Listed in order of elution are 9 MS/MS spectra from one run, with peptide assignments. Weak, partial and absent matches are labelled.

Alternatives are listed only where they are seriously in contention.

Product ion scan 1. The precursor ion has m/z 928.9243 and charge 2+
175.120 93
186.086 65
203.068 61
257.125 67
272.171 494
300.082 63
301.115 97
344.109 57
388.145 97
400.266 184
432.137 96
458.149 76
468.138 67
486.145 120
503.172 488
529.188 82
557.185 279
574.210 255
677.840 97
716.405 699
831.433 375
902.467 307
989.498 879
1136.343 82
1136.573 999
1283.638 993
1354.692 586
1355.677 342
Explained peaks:
175.12	y1
186.09	internal NA
203.07	b2
257.13	internal NAA
272.17	y2
300.08	b3-H2O
301.12	internal DNA
388.15	internal SDNA
400.27	y3
432.14	b4
486.15	b5-NH3
503.17	b5
557.19	b6-NH3
574.21	b6
677.84	y12^2
716.41	y6
831.43	y7
902.47	y8
989.50	y9
1136.57	y10
1283.64	y11
1354.69	y12
Likeliest peptide: DSDNAAFFSAN[+0.9840]STQKPR
Confidence: 99%
Mass error: +0.2 ppm | Source protein: Type VI secretion protein (MXAN_4808, Q1D304) | Location: 354-370 | Neutral mass: 1855.834 Da | Order taken from the database: D1-S2, D3-N4, S12-Q14

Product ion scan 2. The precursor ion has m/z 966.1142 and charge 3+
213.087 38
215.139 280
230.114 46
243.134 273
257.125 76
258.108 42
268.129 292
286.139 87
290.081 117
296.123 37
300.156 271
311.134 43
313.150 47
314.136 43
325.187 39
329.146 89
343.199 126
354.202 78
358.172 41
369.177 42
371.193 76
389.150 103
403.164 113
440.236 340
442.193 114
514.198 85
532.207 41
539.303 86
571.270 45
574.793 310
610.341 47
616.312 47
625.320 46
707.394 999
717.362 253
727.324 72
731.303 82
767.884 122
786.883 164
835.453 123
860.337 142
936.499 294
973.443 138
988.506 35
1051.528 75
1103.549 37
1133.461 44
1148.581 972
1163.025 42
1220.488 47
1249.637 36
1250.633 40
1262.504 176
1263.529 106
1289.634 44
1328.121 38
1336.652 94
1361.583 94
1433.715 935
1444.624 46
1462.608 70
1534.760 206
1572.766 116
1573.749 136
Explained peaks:
213.09	internal PD
215.14	a2
230.11	internal TQ
243.13	b2
258.11	internal EGA
268.13	internal TPS-H2O
286.14	internal TPS
290.08	internal EC[+57.0215]
296.12	internal TPD-H2O
300.16	b3
314.14	internal TPD
325.19	internal PAVG
329.15	internal EGAA
343.20	a4
354.20	y7^2
371.19	b4
389.15	internal C[+57.0215]EV
403.16	internal C[+57.0215]EL
440.24	y4
442.19	internal PDTQ
532.21	internal EC[+57.0215]EL
539.30	y5
571.27	b6
574.79	y11^2
610.34	y6
616.31	y12-H2O^2
625.32	y12^2
707.39	y7
717.36	y14^2
731.30	b7
767.88	y15^2
835.45	y8
860.34	b8
936.50	y9
1051.53	y10
1133.46	b10
1148.58	y11
1163.03	y21^2
1249.64	y12
1250.63	y12 M+1
1262.50	b11
1336.65	y13
1361.58	b12
1433.72	y14
1462.61	b13
1534.76	y15
Likeliest peptide: LEGAAEC[+57.0215]ELC[+57.0215]EVTPSTPDTQPAVGAHR at M+1
Confidence: 99%
Source protein: Class II glutamine amidotransferase domain protein (MXAN_2748, Q1D8Q8) | Location: 211-237 | Neutral mass: 2895.321 Da (M+1 peak) | Order taken from the database: L1-E2, A5-E6, L9-C10, G24-R27

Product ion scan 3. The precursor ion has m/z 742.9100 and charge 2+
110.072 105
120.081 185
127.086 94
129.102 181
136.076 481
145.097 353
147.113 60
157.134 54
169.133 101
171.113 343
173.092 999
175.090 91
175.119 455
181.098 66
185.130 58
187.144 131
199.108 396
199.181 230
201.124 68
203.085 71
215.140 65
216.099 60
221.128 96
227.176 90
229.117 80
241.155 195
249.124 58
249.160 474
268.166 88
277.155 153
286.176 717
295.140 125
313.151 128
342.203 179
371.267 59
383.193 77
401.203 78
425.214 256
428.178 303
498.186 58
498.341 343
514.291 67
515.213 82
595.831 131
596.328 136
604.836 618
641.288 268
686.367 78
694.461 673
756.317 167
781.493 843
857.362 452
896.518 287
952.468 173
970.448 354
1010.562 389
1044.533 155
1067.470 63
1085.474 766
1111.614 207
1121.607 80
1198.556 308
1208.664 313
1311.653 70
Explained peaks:
136.08	imm. Y
175.12	y1
249.16	a2
277.16	b2
295.14	internal PTN-H2O
313.15	internal PTN
428.18	internal PTNN[+0.9840]
498.34	y4
515.21	internal PTNN[+0.9840]S
595.83	y11-H2O^2
596.33	y11-NH3^2
604.84	y11^2
686.37	y12^2
694.46	y6
781.49	y7
896.52	y8
970.45	b9-NH3
1010.56	y9
1111.61	y10
1208.66	y11
Likeliest peptide: IYPTNN[+0.9840]SPVPIIR
Confidence: 98%
Mass error: +1.3 ppm | Source protein: Lipoprotein (MXAN_4747, Q1D364) | Location: 332-344 | Neutral mass: 1483.805 Da | Order taken from the database: P8-V9, P10-I12

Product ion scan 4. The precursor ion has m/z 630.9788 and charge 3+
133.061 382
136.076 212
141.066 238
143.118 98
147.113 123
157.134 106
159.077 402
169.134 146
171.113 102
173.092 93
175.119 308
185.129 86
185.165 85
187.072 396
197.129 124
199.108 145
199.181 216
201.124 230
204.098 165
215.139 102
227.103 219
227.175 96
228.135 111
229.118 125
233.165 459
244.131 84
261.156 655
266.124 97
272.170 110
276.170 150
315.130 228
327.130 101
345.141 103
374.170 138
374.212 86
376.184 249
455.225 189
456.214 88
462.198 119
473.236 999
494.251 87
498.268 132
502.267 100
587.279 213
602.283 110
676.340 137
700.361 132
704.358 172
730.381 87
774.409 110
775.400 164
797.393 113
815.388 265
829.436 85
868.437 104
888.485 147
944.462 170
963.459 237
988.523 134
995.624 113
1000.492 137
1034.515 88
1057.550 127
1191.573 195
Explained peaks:
147.11	y1
159.08	a2
187.07	b2
199.11	internal PE-CO
201.12	internal LD-CO
227.10	internal PE
228.14	internal IN
229.12	internal LD
244.13	y2-NH3
261.16	y2
276.17	internal FK
315.13	b3
327.13	internal NPN[+0.9840]
374.17	internal PEF
376.18	y3
455.23	y4-H2O
456.21	y4-NH3
462.20	b4
473.24	y4
502.27	internal FKPE
587.28	y5
602.28	internal PEFLD
700.36	y6
815.39	y7
963.46	b8
1191.57	b10
Likeliest peptide: GEQFKPEFLDINPN[+0.9840]NK
Confidence: 90%
Alternative assignments: GEQFKPEFLDINPNN[+0.9840]K, 5%
Mass error: -0.7 ppm | Source protein: Glutathione S-transferase domain protein (MXAN_0864, Q1DDZ8) | Location: 36-51 | Neutral mass: 1889.915 Da | Order taken from the database: G1-E2, K5-F8

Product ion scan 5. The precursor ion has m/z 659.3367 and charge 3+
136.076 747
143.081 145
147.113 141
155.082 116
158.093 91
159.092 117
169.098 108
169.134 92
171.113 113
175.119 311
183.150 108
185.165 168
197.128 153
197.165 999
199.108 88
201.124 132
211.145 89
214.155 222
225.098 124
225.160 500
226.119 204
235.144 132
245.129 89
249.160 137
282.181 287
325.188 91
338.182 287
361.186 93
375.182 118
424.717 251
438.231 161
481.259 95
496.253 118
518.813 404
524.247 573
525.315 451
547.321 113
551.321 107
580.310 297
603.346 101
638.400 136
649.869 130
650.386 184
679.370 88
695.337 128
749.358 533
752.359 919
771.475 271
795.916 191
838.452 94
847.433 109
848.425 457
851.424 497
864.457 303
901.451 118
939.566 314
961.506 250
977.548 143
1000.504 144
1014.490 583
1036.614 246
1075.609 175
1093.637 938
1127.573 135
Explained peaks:
136.08	imm. Y
158.09	y1-NH3
171.11	internal GL
175.12	y1
183.15	internal LP-CO
211.15	internal LP
225.10	b2
226.12	internal PQ
325.19	internal PQV
338.18	y2
375.18	b7^2
424.72	b8^2
481.26	b9^2
496.25	a5
524.25	b5
580.31	y4
695.34	y5
749.36	b7
752.36	y6
848.43	b8
851.42	y7
961.51	b9
1014.49	y8
1127.57	y9
Likeliest peptide: SHEGLPQVLYVGDLEYR at M+1
Confidence: 99%
Source protein: Glycosyl transferase family protein (MXAN_4616, Q1D3I9) | Location: 230-246 | Neutral mass: 1974.988 Da (M+1 peak) | Order taken from the database: S1-H2, E3-L5, P6-Q7, L14-E15

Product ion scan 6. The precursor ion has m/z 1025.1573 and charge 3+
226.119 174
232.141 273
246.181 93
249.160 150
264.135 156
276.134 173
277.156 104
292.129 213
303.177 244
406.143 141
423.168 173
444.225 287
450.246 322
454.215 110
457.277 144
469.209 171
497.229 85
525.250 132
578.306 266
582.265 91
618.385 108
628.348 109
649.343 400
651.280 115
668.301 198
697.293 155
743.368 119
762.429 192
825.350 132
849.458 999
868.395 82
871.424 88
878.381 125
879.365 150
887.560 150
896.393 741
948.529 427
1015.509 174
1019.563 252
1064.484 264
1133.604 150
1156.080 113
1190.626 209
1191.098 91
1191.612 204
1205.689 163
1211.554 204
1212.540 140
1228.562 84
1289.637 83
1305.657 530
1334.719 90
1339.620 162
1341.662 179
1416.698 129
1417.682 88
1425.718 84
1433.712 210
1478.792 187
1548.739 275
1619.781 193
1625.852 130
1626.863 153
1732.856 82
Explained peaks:
226.12	internal PQ
232.14	y2
276.13	internal FQ
303.18	y3
444.23	internal PAFQ
450.25	y4
454.22	b4
525.25	b5
578.31	y5
582.27	b6
628.35	internal PAFQLA
649.34	y6
697.29	b7
762.43	y7
825.35	b8
849.46	y8
868.40	a9
878.38	b9-H2O
879.37	b9-NH3
896.39	b9
948.53	y9
1019.56	y10
1064.48	b11
1133.60	y11
1190.63	y12
1211.55	b12
1305.66	y13
1339.62	b13
1416.70	y14-NH3
1433.71	y14
1548.74	y15
1619.78	y16
1732.86	y17
Likeliest peptide: PMPQAGDQAPAFQLADQDGNAVSLAQFAGR at M+2
Confidence: 95%
Source protein: thioredoxin-dependent peroxiredoxin (MXAN_6624, Q1CXY1) | Location: 2-31 | Neutral mass: 3072.450 Da (M+2 peak) | Order taken from the database: P1-Q4, P10-A11, G29-R30

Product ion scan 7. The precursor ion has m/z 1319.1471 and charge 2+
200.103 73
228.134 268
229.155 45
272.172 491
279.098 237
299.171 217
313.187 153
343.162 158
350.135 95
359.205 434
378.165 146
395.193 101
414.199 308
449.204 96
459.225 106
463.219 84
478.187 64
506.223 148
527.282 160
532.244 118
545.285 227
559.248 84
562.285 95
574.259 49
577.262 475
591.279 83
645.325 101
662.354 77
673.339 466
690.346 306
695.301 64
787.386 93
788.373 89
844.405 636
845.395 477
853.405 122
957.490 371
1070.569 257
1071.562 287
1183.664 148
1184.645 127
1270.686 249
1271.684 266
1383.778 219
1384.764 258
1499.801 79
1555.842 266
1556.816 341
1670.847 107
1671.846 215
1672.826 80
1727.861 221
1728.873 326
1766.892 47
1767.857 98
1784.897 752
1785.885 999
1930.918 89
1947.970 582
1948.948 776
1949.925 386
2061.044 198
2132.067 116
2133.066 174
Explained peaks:
200.10	internal QA
228.13	internal VQ
272.17	y2
279.10	b2
299.17	internal VQA
313.19	internal QAL
343.16	internal DVQ
359.21	y3
378.17	b3
414.20	internal DVQA
506.22	b4
545.29	y4
559.25	b5-H2O
577.26	b5
662.35	a6
673.34	y5
690.35	b6
787.39	y6
844.41	y7
853.41	b7
957.49	y8
1070.57	y9
1183.66	y10
1270.69	y11
1271.68	y11 M+1
1383.78	y12
1555.84	y14
1670.85	y15
1671.85	y15 M+1
1727.86	y16
1728.87	y16 M+1
1766.89	y17-H2O
1767.86	y17-NH3
1784.90	y17
1785.89	y17 M+1
1930.92	y18-NH3
1947.97	y18
2061.04	y19
2132.07	y20
2133.07	y20 M+1
Likeliest peptide: YDVQALYGGN[+0.9840]GDLSLLLGNQWSPR
Confidence: 55%
Neutral mass: 2636.280 Da

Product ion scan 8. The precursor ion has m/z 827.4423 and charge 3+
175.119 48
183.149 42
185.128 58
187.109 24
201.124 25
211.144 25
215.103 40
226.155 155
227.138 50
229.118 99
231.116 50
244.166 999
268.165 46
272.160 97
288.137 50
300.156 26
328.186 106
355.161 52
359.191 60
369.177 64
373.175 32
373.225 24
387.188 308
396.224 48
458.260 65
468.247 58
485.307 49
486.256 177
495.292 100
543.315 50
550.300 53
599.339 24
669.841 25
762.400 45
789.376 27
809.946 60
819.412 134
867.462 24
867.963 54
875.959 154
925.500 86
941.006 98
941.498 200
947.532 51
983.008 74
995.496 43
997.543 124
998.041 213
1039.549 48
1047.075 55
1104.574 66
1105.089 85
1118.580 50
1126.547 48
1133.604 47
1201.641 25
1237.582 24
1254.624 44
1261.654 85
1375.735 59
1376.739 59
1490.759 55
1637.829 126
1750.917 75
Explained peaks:
185.13	internal AL
187.11	internal DV-CO
201.12	internal LD-CO
215.10	internal DV
226.16	y2-H2O
227.14	y2-NH3
229.12	internal LD
244.17	y2
272.16	b3
300.16	internal ALD
328.19	internal LDV
359.19	y3
369.18	b4-H2O
387.19	b4
458.26	a5
468.25	b5-H2O
486.26	b5
543.32	y5
599.34	b6
809.95	y14^2
867.46	y15^2
867.96	y15^2 M+1
941.01	y16^2
997.54	y17^2
998.04	y17^2 M+1
1047.08	y18^2
1104.57	y19^2
1118.58	b20^2
1376.74	y12
Likeliest peptide: SALDVIFDLEADRLQHLAIDPK at M+1
Confidence: 90%
Source protein: Peptidase, M16 (Pitrilysin) family (MXAN_0791, Q1DE69) | Location: 151-172 | Neutral mass: 2479.305 Da (M+1 peak) | Order taken from the database: S1-L3, L9-E10, A11-L17, A18-I19, P21-K22

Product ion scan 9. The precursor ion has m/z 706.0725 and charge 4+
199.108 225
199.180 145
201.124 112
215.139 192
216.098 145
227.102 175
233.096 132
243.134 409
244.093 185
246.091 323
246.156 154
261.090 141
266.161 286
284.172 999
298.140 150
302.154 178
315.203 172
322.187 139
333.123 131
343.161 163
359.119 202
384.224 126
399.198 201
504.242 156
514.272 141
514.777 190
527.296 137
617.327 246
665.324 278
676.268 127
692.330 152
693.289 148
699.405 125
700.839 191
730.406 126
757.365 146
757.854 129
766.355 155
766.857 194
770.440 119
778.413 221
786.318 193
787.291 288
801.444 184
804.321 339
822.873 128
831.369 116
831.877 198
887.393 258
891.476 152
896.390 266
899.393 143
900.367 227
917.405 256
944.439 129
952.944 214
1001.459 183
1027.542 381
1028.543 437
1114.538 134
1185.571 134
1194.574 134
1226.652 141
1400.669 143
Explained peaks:
201.12	internal SI
215.14	internal IE-CO
216.10	internal NT
233.10	internal EM-CO
243.13	internal IE
244.09	internal DQ
246.09	b2
261.09	internal EM
266.16	y2-H2O
284.17	y2
333.12	b3
359.12	internal DDQ
399.20	y3
527.30	y4
676.27	b6
692.33	y12-NH3^2
700.84	y12^2
757.85	y13-NH3^2
766.36	y13^2
766.86	y13^2 M+1
786.32	b7-H2O
787.29	b7-NH3
804.32	b7
822.87	y14-H2O^2
831.88	y14^2
887.39	y15-H2O^2
896.39	y15^2
899.39	b8-H2O
900.37	b8-NH3
917.41	b8
944.44	y16-NH3^2
952.94	y16^2
1001.46	y8
1114.54	y9
1185.57	y10
1400.67	y12
Likeliest peptide: MNSIDDQIIEMMNTALDETEKN[+0.9840]HK
Confidence: 99%
Mass error: -0.2 ppm | Source protein: 3-hydroxyacyl-CoA dehydrogenase (MXAN_5136, Q1D233) | Location: 497-520 | Neutral mass: 2820.261 Da | Order taken from the database: M1-N2, I4-D6, N13-T14, D17-E20, H23-K24

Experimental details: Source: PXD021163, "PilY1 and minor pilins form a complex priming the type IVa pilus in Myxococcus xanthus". Species: Myxococcus xanthus DK 1622. The sample: strain: DK1622 derivative. The digestion used trypsin. Instrument of acquisition: Q Exactive.